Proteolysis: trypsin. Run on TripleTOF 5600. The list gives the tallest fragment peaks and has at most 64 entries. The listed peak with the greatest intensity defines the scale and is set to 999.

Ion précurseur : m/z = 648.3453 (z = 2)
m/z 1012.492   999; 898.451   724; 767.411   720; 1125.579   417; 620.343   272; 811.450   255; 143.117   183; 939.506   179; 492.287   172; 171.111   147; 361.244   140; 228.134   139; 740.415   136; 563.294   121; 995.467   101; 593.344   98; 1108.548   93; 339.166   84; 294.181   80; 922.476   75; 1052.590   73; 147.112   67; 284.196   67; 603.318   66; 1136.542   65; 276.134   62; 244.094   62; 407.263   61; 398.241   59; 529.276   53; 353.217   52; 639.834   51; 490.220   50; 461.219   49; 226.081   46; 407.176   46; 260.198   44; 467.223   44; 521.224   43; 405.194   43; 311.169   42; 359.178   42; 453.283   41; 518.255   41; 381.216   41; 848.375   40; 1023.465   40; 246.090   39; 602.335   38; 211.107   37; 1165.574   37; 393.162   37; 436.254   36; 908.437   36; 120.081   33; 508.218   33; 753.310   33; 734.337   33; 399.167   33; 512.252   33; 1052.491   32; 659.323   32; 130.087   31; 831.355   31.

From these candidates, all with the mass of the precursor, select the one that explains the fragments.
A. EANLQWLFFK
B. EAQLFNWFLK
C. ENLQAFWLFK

Selected: C, ENLQAFWLFK. Looking at matched b and y ions, we get 3 for A, 4 for B and 9 for C.

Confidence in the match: firm
What each peak is: y1 147.11, y2 294.18, y3 407.26, y4 593.34, y5 740.42, y6 811.45, y7 939.51, y8 1052.59, b2 244.09, y1-NH3 130.09, y7-NH3 922.48, b2-H2O 226.08, b3-H2O 339.17, b4-H2O 467.22, precursor-NH3^2 639.83, immonium F 120.08